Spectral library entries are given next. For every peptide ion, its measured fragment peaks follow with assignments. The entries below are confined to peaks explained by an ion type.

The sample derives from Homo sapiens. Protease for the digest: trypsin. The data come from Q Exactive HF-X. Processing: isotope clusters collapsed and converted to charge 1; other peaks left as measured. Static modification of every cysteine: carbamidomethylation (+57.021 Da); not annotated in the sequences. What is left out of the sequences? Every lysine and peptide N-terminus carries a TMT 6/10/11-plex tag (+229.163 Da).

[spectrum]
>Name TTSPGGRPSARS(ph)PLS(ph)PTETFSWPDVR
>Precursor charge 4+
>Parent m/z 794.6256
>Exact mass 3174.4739
# peak_mz;rel_int;Annotation
112.087;23;Imm-R-NH3
120.081;69;Imm-F
158.093;23;y1-NH3
159.092;114;Imm-W
167.082;26;int SP-H2O
175.119;153;y1
185.092;27;int SP
195.113;25;y3 2+
213.087;52;int PD
230.170;110;whole tag
257.161;48;y2-NH3
274.188;1000;y2
331.218;26;b1
469.241;48;y4-NH3
486.267;71;y4
501.288;43;b3-H2O
519.298;58;b3
672.346;32;y5
759.379;64;y6
858.501;36;a7
886.495;153;b7
906.448;41;y7
1007.495;55;y8
1136.538;31;y9
1297.718;117;b11
1334.638;158;y11
1366.740;423;b12-H3PO4
1403.658;39;y12-H3PO4
1436.723;66;a12
1463.792;26;b13-H3PO4
1464.717;118;b12
1613.794;23;y14-H3PO4
1743.875;282;b15-H3PO4
2804.339;23;b24-H3PO4
Probability correct: 0.98